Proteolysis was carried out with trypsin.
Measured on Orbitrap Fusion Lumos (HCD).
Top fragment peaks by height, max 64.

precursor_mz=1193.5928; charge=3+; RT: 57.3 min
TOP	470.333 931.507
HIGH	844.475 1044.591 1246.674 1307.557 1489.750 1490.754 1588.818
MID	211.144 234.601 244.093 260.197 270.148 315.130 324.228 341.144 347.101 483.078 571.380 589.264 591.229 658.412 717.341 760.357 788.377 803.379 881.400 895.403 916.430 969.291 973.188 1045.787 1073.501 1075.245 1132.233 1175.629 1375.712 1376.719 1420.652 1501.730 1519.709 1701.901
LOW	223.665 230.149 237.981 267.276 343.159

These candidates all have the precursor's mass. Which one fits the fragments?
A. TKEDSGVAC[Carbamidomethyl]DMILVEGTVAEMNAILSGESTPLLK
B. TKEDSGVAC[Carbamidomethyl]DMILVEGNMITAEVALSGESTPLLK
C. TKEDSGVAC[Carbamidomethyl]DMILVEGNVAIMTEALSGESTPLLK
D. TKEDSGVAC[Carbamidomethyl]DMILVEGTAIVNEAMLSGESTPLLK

Chosen: D (TKEDSGVAC[Carbamidomethyl]DMILVEGTAIVNEAMLSGESTPLLK).

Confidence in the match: 99%
Peak assignments: 470.333 -> y4, 931.507 -> y9, 1044.591 -> y10, 844.475 -> y8, 1307.557 -> b12, 1490.754 -> y14 iso1, 1246.674 -> y12, 1489.750 -> y14, 1588.818 -> y15, 1175.629 -> y11, 717.341 -> b7, 658.412 -> y6, 1519.709 -> b14, 260.197 -> y2, 1420.652 -> b13, 895.403 -> b17-NH3++, 788.377 -> b8, 1376.719 -> y13 iso1, 1375.712 -> y13, 571.380 -> y5, 760.357 -> b14++, 1701.901 -> y16, 244.093 -> internal NE, 211.144 -> internal PL, 347.101 -> internal AC[Carbamidomethyl]D, 324.228 -> internal PLL, 315.130 -> internal NEA, 343.159 -> internal VNE, 230.149 -> b2